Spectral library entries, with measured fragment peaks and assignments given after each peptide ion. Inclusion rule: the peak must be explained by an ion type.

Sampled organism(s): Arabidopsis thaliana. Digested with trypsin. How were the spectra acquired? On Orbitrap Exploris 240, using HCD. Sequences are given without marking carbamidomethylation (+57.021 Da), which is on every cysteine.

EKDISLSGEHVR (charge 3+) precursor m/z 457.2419
110.072 100 imm(H)
175.119 83 y(1)
206.128 15 y(3)++
240.135 43 b(2)-H2O
298.141 14 internal DIS-H2O
316.154 20 internal DIS
342.676 25 y(6)++
355.162 15 b(3)-H2O
399.220 15 y(7)++
411.249 24 y(3)
451.241 16 prec-H2O+++
451.576 17 prec-H2O+++ isotope
555.280 16 b(5)-H2O
597.312 47 y(5)
684.346 75 y(6)
884.464 27 y(8)
Confidence: 99%

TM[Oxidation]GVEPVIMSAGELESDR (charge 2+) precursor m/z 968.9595
175.120 49 y(1)
249.091 43 b(2)
290.120 17 internal MSA
306.113 25 b(3)
377.185 54 y(3)
405.182 41 b(4)
506.224 17 y(4)
805.373 19 y(7)
963.444 33 y(9)
1403.683 77 y(13)
1404.689 100 y(13) isotope
1532.730 23 y(14)
1533.746 26 y(14) isotope
Confidence: 99%

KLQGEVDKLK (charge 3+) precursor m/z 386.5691
129.103 100 y(1)-H2O
130.087 9 y(1)-NH3
147.114 14 y(1)
242.187 6 b(2)
260.199 9 y(2)
353.217 4 b(3)-NH3
370.246 4 b(3)
380.566 5 prec-H2O+++
380.893 8 prec-NH3+++
388.291 6 y(3)
503.319 17 y(4)
539.286 4 b(5)-NH3
556.310 6 b(5)
788.457 4 y(7)
Confidence: 99%

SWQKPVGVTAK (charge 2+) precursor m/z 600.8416
129.102 43 y(1)-H2O
130.087 9 y(1)-NH3
147.113 23 y(1)
218.151 17 y(2)
246.125 62 a(2)
274.120 49 b(2)
319.198 14 y(3)
402.177 10 b(3)
455.281 11 y(9)-H2O++
455.776 15 y(9)-NH3++
475.292 9 y(5)
671.411 100 y(7)
799.507 39 y(8)
910.545 15 y(9)-NH3
927.567 15 y(9)
Confidence: 99%